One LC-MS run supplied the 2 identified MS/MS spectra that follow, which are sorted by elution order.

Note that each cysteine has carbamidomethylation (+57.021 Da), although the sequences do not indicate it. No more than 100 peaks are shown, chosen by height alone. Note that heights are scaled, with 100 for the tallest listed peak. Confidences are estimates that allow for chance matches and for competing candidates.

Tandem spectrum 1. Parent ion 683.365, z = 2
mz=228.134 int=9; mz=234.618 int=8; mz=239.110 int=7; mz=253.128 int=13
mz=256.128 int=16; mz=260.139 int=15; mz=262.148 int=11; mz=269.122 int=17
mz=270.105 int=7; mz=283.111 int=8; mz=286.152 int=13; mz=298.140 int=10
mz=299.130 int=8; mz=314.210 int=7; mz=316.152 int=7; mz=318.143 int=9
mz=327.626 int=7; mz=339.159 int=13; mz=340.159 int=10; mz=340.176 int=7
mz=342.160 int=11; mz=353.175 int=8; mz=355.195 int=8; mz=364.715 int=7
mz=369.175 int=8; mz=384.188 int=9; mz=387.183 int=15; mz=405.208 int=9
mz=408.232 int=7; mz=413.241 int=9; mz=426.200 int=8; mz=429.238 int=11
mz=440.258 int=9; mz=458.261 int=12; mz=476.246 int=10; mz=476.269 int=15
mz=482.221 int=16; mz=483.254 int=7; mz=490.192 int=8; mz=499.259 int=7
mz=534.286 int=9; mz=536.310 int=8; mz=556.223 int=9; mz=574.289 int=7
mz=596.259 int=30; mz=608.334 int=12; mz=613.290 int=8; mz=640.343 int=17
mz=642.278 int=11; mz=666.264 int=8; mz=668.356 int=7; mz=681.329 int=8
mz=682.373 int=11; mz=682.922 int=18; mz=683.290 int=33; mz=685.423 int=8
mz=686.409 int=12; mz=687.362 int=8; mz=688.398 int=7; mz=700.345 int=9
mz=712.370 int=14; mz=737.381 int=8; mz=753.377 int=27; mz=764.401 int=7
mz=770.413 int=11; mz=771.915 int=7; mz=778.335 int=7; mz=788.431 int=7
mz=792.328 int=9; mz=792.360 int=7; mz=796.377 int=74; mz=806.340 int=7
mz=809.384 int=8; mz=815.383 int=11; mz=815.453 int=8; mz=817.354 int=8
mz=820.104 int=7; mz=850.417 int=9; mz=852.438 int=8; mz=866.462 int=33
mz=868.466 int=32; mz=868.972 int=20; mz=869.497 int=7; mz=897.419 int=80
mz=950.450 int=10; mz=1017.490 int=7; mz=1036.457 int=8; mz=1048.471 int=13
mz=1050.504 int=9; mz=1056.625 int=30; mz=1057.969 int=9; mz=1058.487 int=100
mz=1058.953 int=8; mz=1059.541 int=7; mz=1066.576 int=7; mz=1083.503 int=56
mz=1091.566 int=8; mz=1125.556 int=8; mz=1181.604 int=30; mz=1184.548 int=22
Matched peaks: 476.269 y4 | 753.377 y6 | 866.462 y7 | 1066.576 y9 | 1181.604 y10 | 387.183 b4 | 458.261 y4-H2O | 369.175 b4-H2O
First choice: AIDSLINYETVK (prob. 0.90)
Bonds covered: 6 of 11 | Order not shown by the fragments: A1-I2, N7-Y8, E9-K12

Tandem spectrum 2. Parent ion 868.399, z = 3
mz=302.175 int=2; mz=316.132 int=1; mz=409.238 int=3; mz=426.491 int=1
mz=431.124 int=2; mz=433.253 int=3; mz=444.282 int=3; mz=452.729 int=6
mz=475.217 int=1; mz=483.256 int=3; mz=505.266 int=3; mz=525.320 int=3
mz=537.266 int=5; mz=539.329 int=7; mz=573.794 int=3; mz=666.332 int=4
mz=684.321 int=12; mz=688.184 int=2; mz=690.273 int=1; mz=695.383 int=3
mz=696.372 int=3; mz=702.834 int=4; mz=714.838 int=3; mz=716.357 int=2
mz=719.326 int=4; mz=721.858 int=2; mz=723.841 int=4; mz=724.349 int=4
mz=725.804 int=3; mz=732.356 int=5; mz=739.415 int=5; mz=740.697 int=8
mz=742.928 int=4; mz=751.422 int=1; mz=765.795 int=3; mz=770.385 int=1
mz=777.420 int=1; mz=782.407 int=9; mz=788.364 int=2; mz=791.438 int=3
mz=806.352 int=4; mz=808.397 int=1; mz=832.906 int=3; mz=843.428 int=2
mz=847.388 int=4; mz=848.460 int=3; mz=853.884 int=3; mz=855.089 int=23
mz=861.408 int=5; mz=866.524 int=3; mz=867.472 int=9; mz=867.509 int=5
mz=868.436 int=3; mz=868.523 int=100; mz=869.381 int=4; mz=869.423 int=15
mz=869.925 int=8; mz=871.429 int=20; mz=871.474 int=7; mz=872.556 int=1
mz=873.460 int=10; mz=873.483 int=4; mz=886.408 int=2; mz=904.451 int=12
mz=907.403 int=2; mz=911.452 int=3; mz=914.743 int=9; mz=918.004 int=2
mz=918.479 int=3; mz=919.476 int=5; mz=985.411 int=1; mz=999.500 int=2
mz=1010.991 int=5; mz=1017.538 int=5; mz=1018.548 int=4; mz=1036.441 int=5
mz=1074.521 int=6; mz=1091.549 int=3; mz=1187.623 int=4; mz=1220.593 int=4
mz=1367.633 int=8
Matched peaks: 695.383 y7 | 782.407 y8 | 911.452 y9 | 1367.633 y13 | 684.321 y13(2+) | 806.352 b7 | 907.403 b8 | 1036.441 b9 | 719.326 y14-NH3(2+)
First choice: EVYEGEVTELSPEETESLTGGYGK (prob. 0.90)
Bonds covered: 7 of 23 | Order not shown by the fragments: E1-V7, L10-S11, P12-T15, L18-K24

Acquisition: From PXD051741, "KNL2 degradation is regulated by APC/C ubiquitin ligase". Species: Arabidopsis thaliana. Sample conditions: extract: IgG bead affinity purification, in-gel tryptic digest. Digest: trypsin. MS instrument: maXis.